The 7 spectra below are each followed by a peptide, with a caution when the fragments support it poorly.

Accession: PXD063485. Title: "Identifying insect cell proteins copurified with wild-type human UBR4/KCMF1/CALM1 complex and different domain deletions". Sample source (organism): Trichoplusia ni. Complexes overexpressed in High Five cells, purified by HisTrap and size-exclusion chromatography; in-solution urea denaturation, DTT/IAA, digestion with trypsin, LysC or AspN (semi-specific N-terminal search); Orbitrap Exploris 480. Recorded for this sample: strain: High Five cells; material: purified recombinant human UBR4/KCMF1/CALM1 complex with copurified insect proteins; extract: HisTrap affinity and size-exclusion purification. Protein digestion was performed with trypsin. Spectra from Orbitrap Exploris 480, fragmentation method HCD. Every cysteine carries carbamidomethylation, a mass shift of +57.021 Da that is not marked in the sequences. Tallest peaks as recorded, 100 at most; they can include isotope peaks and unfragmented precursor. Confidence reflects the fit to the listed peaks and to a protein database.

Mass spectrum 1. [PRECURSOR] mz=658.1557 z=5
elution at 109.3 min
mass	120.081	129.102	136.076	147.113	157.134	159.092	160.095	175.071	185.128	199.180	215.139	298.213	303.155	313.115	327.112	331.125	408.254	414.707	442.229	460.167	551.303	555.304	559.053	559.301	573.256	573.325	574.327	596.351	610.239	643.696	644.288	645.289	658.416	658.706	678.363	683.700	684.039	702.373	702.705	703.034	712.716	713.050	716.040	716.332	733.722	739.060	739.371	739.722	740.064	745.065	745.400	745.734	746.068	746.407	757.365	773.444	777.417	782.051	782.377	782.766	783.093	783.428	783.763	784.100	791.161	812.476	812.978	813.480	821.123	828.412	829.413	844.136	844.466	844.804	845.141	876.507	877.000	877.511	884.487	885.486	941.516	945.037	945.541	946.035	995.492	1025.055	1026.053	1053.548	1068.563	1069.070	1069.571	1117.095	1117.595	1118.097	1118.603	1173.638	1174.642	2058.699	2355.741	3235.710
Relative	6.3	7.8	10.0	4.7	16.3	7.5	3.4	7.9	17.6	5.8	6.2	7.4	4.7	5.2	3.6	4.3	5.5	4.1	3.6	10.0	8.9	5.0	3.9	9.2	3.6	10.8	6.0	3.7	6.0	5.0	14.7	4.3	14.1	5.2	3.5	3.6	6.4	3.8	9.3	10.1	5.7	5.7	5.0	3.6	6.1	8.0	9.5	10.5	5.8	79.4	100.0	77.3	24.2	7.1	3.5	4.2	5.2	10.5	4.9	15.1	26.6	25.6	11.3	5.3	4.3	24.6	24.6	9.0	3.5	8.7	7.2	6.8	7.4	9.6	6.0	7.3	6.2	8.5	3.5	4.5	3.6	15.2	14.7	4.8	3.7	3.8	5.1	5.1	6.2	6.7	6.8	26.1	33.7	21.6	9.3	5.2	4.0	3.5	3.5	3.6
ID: DSQELAIAILPSCHQPLVWALERRAWVK
Certainty: high, 99%
Calculated mass: 3285.7445 Da | Precursor mass error: -0.7 ppm | Explained intensity: 73% | Observed mass: 3285.742 Da
Peak identities: {"147.113": "y1", "408.254": "y6++", "812.476": "y13++", "876.507": "y14++", "945.037": "y15++", "1025.055": "y16++", "683.700": "y16+++", "1068.563": "y17++", "712.716": "y17+++", "1117.095": "y18++", "745.065": "y18+++", "1173.638": "y19++", "782.766": "y19+++", "844.136": "y21+++", "331.125": "b3", "460.167": "b4", "573.256": "b5", "644.288": "b6", "757.365": "b7", "828.412": "b8", "129.102": "y1-H2O", "313.115": "b3-H2O", "175.071": "a2", "157.134": "LA-CO internal", "185.128": "LA internal", "298.213": "LAI internal", "442.229": "QELA internal", "610.239": "PSCHQ internal", "159.092": "imm W", "645.289": "b6 isotope", "684.039": "y16+++ isotope", "713.050": "y17+++ isotope", "745.400": "y18+++ isotope", "745.734": "y18+++ 2nd isotope", "746.068": "y18+++ 3rd isotope", "783.093": "y19+++ isotope", "783.428": "y19+++ 2nd isotope", "783.763": "y19+++ 3rd isotope", "812.978": "y13++ isotope", "813.480": "y13++ 2nd isotope", "829.413": "b8 isotope", "844.466": "y21+++ isotope", "844.804": "y21+++ 2nd isotope", "845.141": "y21+++ 3rd isotope", "945.541": "y15++ isotope", "946.035": "y15++ 2nd isotope", "1069.070": "y17++ isotope", "1069.571": "y17++ 2nd isotope", "1117.595": "y18++ isotope", "1118.097": "y18++ 2nd isotope", "1118.603": "y18++ 3rd isotope"}

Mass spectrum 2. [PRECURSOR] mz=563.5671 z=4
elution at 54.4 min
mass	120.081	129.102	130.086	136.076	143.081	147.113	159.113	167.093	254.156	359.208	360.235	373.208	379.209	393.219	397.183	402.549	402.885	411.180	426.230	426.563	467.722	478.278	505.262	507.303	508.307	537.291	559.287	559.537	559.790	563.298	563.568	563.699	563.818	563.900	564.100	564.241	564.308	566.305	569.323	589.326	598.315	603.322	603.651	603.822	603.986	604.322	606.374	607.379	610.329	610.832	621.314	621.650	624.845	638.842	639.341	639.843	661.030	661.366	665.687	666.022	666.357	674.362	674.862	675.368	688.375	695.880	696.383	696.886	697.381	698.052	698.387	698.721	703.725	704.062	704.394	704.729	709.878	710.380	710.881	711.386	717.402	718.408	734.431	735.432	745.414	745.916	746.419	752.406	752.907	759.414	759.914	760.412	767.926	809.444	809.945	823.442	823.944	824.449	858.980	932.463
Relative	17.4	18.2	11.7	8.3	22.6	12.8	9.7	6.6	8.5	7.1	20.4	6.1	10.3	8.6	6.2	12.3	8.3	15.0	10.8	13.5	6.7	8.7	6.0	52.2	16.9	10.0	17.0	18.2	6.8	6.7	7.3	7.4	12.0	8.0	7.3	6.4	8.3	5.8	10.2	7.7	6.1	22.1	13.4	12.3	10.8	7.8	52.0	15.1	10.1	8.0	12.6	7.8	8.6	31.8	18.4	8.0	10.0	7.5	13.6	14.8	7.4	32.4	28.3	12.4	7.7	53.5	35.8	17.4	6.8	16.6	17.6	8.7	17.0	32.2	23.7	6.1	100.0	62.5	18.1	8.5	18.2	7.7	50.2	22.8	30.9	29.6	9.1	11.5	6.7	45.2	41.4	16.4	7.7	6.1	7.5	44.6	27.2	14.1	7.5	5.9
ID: AAPQEARREPIQAVQVFGRK
Certainty: high, 99%
Calculated mass: 2250.2345 Da | Precursor mass error: +2.1 ppm | Explained intensity: 55% | Observed mass: 2250.239 Da
Peak identities: {"147.113": "y1", "360.235": "y3", "507.303": "y4", "254.156": "y4++", "606.374": "y5", "734.431": "y6", "703.725": "y18+++", "143.081": "b2", "505.262": "b9++", "610.329": "b11++", "674.362": "b12++", "709.878": "b13++", "759.414": "b14++", "823.442": "b15++", "129.102": "y1-H2O", "130.086": "y1-NH3", "717.402": "y6-NH3", "359.208": "y6-NH3++", "563.568": "precursor++++", "120.081": "imm F", "508.307": "y4 isotope", "563.818": "precursor++++ isotope", "607.379": "y5 isotope", "610.832": "b11++ isotope", "674.862": "b12++ isotope", "675.368": "b12++ 2nd isotope", "704.062": "y18+++ isotope", "704.394": "y18+++ 2nd isotope", "704.729": "y18+++ 3rd isotope", "710.380": "b13++ isotope", "710.881": "b13++ 2nd isotope", "711.386": "b13++ 3rd isotope", "718.408": "y6-NH3 isotope", "735.432": "y6 isotope", "759.914": "b14++ isotope", "760.412": "b14++ 2nd isotope", "823.944": "b15++ isotope", "824.449": "b15++ 2nd isotope"}

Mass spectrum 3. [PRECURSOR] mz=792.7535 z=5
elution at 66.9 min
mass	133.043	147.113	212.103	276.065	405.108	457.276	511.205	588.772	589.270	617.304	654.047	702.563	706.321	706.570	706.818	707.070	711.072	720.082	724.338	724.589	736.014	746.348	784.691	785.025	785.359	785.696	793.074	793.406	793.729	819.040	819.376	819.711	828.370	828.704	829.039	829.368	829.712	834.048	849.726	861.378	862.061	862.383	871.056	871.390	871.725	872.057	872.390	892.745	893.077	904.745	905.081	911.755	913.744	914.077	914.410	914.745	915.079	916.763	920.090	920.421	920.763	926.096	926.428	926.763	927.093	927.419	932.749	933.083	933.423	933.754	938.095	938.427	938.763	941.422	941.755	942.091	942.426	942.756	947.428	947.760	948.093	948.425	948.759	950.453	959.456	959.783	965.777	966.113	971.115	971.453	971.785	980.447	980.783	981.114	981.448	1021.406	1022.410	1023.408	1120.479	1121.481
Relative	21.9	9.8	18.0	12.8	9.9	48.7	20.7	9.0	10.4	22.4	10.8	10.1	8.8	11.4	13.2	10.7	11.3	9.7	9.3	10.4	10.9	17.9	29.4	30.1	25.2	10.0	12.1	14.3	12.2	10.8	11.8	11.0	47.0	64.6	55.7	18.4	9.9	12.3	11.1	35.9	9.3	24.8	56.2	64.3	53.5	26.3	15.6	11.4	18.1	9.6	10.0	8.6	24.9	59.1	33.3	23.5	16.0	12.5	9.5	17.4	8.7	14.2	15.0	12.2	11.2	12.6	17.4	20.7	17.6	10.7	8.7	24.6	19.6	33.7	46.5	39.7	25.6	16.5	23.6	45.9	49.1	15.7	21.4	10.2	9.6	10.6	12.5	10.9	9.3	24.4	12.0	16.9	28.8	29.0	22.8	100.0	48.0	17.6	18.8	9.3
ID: CNCRQEM[+15.9949]VTRNLGPGRFQMMQQTVCDECPNVK
Certainty: low, 40%
Not ruled out: CNCRQEMVTRNLGPGRFQMM[+15.9949]QQTVCDECPNVK (very low, 25%); CNCRQEMVTRNLGPGRFQM[+15.9949]MQQTVCDECPNVK (very low, 25%)
Observed mass: 3958.731 Da
Peak identities, assuming the first: {"147.113": "y1", "457.276": "y4", "617.304": "y5", "746.348": "y6", "861.378": "y7", "1021.406": "y8", "511.205": "y8++", "1120.479": "y9", "784.691": "b19+++", "828.370": "b20+++", "871.056": "b21+++", "913.744": "b22+++", "947.428": "b23+++", "980.447": "b24+++", "133.043": "a1", "212.103": "PN internal", "276.065": "CD internal", "405.108": "CDE internal", "785.025": "b19+++ isotope", "785.359": "b19+++ 2nd isotope", "785.696": "b19+++ 3rd isotope", "828.704": "b20+++ isotope", "829.039": "b20+++ 2nd isotope", "829.368": "b20+++ 3rd isotope", "862.383": "y7 isotope", "871.390": "b21+++ isotope", "871.725": "b21+++ 2nd isotope", "872.057": "b21+++ 3rd isotope", "914.077": "b22+++ isotope", "914.410": "b22+++ 2nd isotope", "914.745": "b22+++ 3rd isotope", "947.760": "b23+++ isotope", "948.093": "b23+++ 2nd isotope", "948.425": "b23+++ 3rd isotope", "980.783": "b24+++ isotope", "981.114": "b24+++ 2nd isotope", "981.448": "b24+++ 3rd isotope", "1022.410": "y8 isotope", "1023.408": "y8 2nd isotope", "1121.481": "y9 isotope"}

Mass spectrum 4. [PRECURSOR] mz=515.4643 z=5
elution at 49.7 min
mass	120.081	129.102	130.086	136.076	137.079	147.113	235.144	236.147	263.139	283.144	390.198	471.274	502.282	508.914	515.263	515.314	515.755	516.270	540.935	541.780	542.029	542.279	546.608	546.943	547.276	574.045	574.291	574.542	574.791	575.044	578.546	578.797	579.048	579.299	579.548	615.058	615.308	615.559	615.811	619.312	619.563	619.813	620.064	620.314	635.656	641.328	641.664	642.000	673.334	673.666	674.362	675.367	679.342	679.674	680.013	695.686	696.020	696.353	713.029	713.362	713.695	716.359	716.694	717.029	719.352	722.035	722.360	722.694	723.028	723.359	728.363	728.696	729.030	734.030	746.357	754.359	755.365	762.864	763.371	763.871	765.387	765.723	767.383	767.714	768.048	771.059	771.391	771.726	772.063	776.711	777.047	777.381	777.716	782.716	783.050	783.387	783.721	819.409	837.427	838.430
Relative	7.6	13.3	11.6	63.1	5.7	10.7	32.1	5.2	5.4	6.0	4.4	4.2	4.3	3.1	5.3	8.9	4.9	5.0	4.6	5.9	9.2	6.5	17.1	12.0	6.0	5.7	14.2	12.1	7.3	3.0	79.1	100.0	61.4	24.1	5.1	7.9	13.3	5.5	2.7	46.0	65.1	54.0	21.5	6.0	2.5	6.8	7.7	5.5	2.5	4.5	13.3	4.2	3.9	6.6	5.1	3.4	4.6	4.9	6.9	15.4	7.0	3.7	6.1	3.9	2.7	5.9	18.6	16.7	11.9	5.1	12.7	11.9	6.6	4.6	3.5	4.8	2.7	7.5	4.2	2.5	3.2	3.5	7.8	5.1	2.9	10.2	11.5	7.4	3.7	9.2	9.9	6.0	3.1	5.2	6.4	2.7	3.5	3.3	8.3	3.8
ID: VYFARALDLSSHTRARHSDNEK
Certainty: high, 99%
Calculated mass: 2572.2895 Da | Precursor mass error: -1.7 ppm | Explained intensity: 23% | Observed mass: 2572.285 Da
Peak identities: {"147.113": "y1", "390.198": "y3", "719.352": "y12++", "762.864": "y13++", "508.914": "y13+++", "819.409": "y14++", "546.608": "y14+++", "722.035": "y19+++", "771.059": "y20+++", "263.139": "b2", "129.102": "y1-H2O", "130.086": "y1-NH3", "754.359": "y13-NH3++", "235.144": "a2", "120.081": "imm F", "136.076": "imm Y", "137.079": "imm Y isotope", "236.147": "a2 isotope", "546.943": "y14+++ isotope", "547.276": "y14+++ 2nd isotope", "763.371": "y13++ isotope", "763.871": "y13++ 2nd isotope", "771.391": "y20+++ isotope", "771.726": "y20+++ 2nd isotope", "772.063": "y20+++ 3rd isotope"}

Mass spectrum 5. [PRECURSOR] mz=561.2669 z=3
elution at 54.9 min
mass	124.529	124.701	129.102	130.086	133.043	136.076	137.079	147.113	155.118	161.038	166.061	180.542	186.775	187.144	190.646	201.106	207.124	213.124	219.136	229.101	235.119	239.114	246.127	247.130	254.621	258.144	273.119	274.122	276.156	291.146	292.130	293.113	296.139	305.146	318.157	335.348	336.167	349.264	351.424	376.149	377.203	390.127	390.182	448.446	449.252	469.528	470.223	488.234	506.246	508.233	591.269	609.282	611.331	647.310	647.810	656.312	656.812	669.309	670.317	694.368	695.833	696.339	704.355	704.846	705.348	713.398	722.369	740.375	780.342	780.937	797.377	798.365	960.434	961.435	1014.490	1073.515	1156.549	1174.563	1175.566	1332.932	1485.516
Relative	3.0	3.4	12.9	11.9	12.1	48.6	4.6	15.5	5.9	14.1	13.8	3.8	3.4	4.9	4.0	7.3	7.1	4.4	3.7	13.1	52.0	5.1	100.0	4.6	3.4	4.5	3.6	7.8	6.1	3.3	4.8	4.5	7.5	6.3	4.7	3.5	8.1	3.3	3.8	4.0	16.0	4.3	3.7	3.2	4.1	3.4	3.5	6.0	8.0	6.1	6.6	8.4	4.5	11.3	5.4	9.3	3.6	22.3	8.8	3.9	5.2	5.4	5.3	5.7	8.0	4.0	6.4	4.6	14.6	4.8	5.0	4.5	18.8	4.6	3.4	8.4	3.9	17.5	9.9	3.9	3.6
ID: CIPHTIYQYETEK
Certainty: high, 99%
Calculated mass: 1680.7818 Da | Precursor mass error: -1.7 ppm | Explained intensity: 79% | Observed mass: 1680.779 Da
Peak identities: {"147.113": "y1", "276.156": "y2", "377.203": "y3", "506.246": "y4", "669.309": "y5", "797.377": "y6", "960.434": "y7", "1073.515": "y8", "1174.563": "y9", "656.312": "y10++", "704.846": "y11++", "274.122": "b2", "508.233": "b4", "254.621": "b4++", "609.282": "b5", "305.146": "b5++", "722.369": "b6", "129.102": "y1-H2O", "130.086": "y1-NH3", "258.144": "y2-H2O", "488.234": "y4-H2O", "780.342": "y6-NH3", "390.182": "y6-H2O++", "1156.549": "y9-H2O", "647.310": "y10-H2O++", "695.833": "y11-H2O++", "591.269": "b5-H2O", "296.139": "b5-H2O++", "704.355": "b6-H2O", "133.043": "a1", "246.127": "a2", "694.368": "a6", "207.124": "PH-CO internal", "235.119": "PH internal", "239.114": "HT internal", "292.130": "YQ internal", "293.113": "YE internal", "318.157": "PHT-H2O internal", "336.167": "PHT internal", "449.252": "IPHT internal", "740.375": "PHTIYQ internal", "136.076": "imm Y", "137.079": "imm Y isotope", "247.130": "a2 isotope", "647.810": "y10-H2O++ isotope", "656.812": "y10++ isotope", "670.317": "y5 isotope", "696.339": "y11-H2O++ isotope", "705.348": "y11++ isotope", "961.435": "y7 isotope", "1175.566": "y9 isotope"}

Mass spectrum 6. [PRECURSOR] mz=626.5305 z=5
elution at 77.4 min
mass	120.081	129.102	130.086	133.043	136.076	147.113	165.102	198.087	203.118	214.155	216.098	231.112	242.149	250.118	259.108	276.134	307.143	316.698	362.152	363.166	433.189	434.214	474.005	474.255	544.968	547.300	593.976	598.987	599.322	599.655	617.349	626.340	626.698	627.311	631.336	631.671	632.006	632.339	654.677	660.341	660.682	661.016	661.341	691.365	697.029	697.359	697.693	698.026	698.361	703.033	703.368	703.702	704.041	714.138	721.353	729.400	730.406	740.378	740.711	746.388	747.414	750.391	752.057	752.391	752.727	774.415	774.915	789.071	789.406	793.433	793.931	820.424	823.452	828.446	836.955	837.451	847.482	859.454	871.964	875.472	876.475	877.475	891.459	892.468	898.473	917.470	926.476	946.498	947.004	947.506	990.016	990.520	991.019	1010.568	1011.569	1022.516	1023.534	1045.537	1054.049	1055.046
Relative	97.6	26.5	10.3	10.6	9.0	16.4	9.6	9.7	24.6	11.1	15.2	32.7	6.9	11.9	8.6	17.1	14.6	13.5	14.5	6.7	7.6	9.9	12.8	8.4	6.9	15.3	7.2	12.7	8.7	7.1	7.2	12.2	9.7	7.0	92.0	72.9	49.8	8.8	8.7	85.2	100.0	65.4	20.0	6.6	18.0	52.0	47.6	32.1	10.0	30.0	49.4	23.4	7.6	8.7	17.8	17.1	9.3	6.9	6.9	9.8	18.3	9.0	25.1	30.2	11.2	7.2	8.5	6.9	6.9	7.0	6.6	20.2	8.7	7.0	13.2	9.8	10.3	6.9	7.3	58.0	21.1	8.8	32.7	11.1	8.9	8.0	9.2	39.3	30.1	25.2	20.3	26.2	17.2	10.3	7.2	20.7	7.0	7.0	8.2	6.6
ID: NYRLLSQFQSPYTGRIYGRHITGLCK
Certainty: high, 99%
Calculated mass: 3127.6138 Da | Precursor mass error: +0.7 ppm | Explained intensity: 57% | Observed mass: 3127.616 Da
Peak identities: {"147.113": "y1", "307.143": "y2", "828.446": "y7", "598.987": "y15+++", "946.498": "y16++", "631.336": "y16+++", "990.016": "y17++", "660.341": "y17+++", "1054.049": "y18++", "703.033": "y18+++", "752.057": "y19+++", "434.214": "b3", "547.300": "b4", "747.414": "b6", "875.472": "b7", "129.102": "y1-H2O", "130.086": "y1-NH3", "1045.537": "y18-NH3++", "729.400": "b6-H2O", "740.378": "b12-H2O++", "250.118": "a2", "847.482": "a7", "198.087": "SQ-H2O internal", "216.098": "SQ internal", "276.134": "QF internal", "363.166": "SQF internal", "120.081": "imm F", "133.043": "imm C(cam)", "136.076": "imm Y", "599.322": "y15+++ isotope", "599.655": "y15+++ 2nd isotope", "631.671": "y16+++ isotope", "632.006": "y16+++ 2nd isotope", "632.339": "y16+++ 3rd isotope", "703.368": "y18+++ isotope", "703.702": "y18+++ 2nd isotope", "704.041": "y18+++ 3rd isotope", "730.406": "b6-H2O isotope", "752.391": "y19+++ isotope", "752.727": "y19+++ 2nd isotope", "876.475": "b7 isotope", "877.475": "b7 2nd isotope", "947.004": "y16++ isotope", "947.506": "y16++ 2nd isotope", "990.520": "y17++ isotope", "991.019": "y17++ 2nd isotope"}

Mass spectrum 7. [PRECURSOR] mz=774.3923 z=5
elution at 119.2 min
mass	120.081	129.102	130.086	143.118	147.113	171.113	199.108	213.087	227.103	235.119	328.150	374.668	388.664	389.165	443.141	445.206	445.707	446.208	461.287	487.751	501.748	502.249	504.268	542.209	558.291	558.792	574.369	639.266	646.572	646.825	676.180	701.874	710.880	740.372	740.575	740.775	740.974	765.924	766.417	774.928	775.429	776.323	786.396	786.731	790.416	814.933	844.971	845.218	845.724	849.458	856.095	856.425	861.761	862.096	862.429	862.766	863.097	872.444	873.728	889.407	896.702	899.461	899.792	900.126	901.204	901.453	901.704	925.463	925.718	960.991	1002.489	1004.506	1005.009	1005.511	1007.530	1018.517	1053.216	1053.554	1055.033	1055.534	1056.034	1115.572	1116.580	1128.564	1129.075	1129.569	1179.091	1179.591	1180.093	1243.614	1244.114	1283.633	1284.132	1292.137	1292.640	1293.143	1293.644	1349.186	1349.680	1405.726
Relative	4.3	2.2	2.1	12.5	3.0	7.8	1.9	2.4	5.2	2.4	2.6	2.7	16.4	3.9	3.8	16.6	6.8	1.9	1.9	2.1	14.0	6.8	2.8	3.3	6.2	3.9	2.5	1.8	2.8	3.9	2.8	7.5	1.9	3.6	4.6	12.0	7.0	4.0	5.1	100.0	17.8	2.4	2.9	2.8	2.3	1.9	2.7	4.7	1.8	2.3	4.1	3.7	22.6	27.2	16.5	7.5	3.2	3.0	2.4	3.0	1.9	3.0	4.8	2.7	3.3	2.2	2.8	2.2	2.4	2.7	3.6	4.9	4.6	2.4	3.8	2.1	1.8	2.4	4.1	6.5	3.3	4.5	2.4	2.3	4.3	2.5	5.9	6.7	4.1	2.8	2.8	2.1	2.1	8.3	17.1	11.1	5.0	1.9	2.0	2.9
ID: VAPDDDVPHLLLPETFTSYMFRSTKPNQNFFIK
Certainty: fairly high, 90%
Calculated mass: 3866.9342 Da | Precursor mass error: -2.3 ppm | Explained intensity: 47% | Observed mass: 3866.925 Da
Peak identities: {"147.113": "y1", "1007.530": "y8", "504.268": "y8++", "960.991": "y15++", "1004.506": "y16++", "1055.033": "y17++", "1128.564": "y18++", "1179.091": "y19++", "786.396": "y19+++", "1243.614": "y20++", "1292.137": "y21++", "861.761": "y21+++", "899.461": "y22+++", "740.372": "y31^5", "171.113": "b2", "129.102": "y1-H2O", "130.086": "y1-NH3", "1283.633": "y21-NH3++", "143.118": "a2", "328.150": "PET internal", "443.141": "PDDD internal", "461.287": "PHLL internal", "542.209": "PDDDV internal", "574.369": "PHLLL internal", "639.266": "PDDDVP internal", "120.081": "imm F", "740.575": "y31^5 isotope", "740.775": "y31^5 2nd isotope", "740.974": "y31^5 3rd isotope", "786.731": "y19+++ isotope", "862.096": "y21+++ isotope", "862.429": "y21+++ 2nd isotope", "862.766": "y21+++ 3rd isotope", "899.792": "y22+++ isotope", "900.126": "y22+++ 2nd isotope", "1005.009": "y16++ isotope", "1005.511": "y16++ 2nd isotope", "1055.534": "y17++ isotope", "1056.034": "y17++ 2nd isotope", "1129.075": "y18++ isotope", "1129.569": "y18++ 2nd isotope", "1179.591": "y19++ isotope", "1180.093": "y19++ 2nd isotope", "1244.114": "y20++ isotope", "1284.132": "y21-NH3++ isotope", "1292.640": "y21++ isotope", "1293.143": "y21++ 2nd isotope", "1293.644": "y21++ 3rd isotope"}